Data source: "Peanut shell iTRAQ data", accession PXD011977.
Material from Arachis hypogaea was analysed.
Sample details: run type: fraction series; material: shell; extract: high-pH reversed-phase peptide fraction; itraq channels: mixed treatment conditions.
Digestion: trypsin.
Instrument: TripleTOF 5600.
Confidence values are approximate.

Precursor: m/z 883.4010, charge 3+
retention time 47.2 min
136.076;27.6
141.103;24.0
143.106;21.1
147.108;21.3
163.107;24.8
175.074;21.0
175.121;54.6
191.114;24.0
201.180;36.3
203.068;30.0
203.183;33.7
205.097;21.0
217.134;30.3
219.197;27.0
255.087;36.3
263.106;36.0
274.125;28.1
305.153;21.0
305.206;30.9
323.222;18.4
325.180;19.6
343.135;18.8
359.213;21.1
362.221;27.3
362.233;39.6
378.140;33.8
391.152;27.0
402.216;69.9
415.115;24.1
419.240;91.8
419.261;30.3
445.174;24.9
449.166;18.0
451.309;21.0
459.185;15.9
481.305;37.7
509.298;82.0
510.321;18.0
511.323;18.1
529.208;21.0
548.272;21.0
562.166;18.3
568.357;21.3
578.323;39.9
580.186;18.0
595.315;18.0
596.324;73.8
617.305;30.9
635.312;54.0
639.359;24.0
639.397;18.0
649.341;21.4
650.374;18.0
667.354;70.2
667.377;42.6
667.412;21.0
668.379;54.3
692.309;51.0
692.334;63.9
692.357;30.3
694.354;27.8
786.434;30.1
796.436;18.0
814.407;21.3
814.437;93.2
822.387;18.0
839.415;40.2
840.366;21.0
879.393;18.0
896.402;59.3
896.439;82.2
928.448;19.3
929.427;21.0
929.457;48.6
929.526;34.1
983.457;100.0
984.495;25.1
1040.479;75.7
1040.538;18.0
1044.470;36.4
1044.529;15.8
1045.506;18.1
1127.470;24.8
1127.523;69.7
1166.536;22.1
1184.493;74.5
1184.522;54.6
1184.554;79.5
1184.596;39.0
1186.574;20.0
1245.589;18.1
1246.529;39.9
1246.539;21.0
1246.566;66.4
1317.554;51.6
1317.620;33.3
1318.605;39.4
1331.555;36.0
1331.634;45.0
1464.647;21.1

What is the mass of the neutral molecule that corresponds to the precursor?
Result 2647.181 Da; calc: (m/z − 1.00728) × 3.

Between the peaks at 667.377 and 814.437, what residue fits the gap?
Gap: 147.060 | Match: phenylalanine (F) | Residue mass: 147.068

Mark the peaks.
| m/z | ion |
|---|---|
| 175.121 | y1 +R |
| 419.240 | y3 +PF |
| 635.312 | y5 +SE |
| 692.334 | y6 +G |
| 839.415 | y7 +F |
| 896.439 | y8 +G |
| 983.457 | y9 +S |
| 1040.479 | y10 +G |
| 1127.523 | y11 +S |
| 1184.522 | y12 +G |
| 362.233 | b1 +[iTRAQ8plex]-G |
| 509.298 | b2 +F |
| 596.324 | b3 +S |
| 667.377 | b4 +A |
| 814.437 | b5 +F |
| 929.457 | b6 +D |
| 1246.566 | b9 +DSD |
| 1464.647 | b11 +AF |
| 402.216 | y3-NH3 |
| 617.305 | y5-H2O |
| 822.387 | y7-NH3 |
| 879.393 | y8-NH3 |
| 1166.536 | y12-H2O |
| 578.323 | b3-H2O |
| 796.436 | b5-H2O |
| 481.305 | a2 |
| 449.166 | int. AFDD |

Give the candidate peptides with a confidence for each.
[iTRAQ8plex]-GFSAFDDSDAFGSGSGFGSEPFR - 99%

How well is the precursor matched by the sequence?
We calculate m/z 883.3996, so the error is +1.6 ppm.

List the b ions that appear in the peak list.
b1, b2, b3, b4, b5, b6, b9 and b11.

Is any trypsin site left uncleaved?
None present.